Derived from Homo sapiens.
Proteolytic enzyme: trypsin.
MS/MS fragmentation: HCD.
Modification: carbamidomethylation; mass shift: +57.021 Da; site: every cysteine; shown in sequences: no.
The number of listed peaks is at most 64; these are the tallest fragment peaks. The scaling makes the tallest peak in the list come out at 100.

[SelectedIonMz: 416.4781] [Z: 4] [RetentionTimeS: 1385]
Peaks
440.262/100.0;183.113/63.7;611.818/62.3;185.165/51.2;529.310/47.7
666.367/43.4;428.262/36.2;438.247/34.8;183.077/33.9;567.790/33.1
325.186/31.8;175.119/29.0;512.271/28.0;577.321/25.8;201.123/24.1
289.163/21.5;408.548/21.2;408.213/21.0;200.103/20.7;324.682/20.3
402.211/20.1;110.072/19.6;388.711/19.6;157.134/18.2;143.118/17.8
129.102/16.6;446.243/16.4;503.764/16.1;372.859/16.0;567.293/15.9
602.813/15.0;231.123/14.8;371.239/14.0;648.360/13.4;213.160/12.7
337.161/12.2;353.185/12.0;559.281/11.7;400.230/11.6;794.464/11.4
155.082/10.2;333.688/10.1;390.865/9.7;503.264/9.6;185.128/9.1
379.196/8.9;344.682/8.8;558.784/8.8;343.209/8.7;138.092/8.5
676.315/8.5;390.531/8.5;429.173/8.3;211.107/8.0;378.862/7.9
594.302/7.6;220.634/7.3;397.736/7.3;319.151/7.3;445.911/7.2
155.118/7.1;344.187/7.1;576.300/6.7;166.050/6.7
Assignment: EVVIAQNDKHTGPVR 99%
Calculated monoisotopic mass: 1661.8849 Da | Share of listed intensity explained: 50% | Organism: Homo sapiens | Neutral mass: 1661.883 Da
Annotated peaks:
imm(H) 110.07
GP internal 155.08
IA-CO internal 157.13
y1 175.12
IA internal 185.13
VI-CO internal 185.17
AQ internal 200.10
a2 201.12
b2-H2O 211.11
VI internal 213.16
y6-H2O++ 324.68
y6++ 333.69
y3 371.24
y7++ 397.74
y11+++ 408.21
y11+++ isotope 408.55
y4 428.26
AQND internal 429.17
y12+++ 445.91
y8-H2O++ 446.24
y9-H2O++ 503.26
y9++ 512.27
y5 529.31
b10-NH3++ 559.28
y10-H2O++ 567.29
y10++ 576.30
y11-H2O++ 602.81
y11++ 611.82
y6-H2O 648.36
y6 666.37
y7 794.46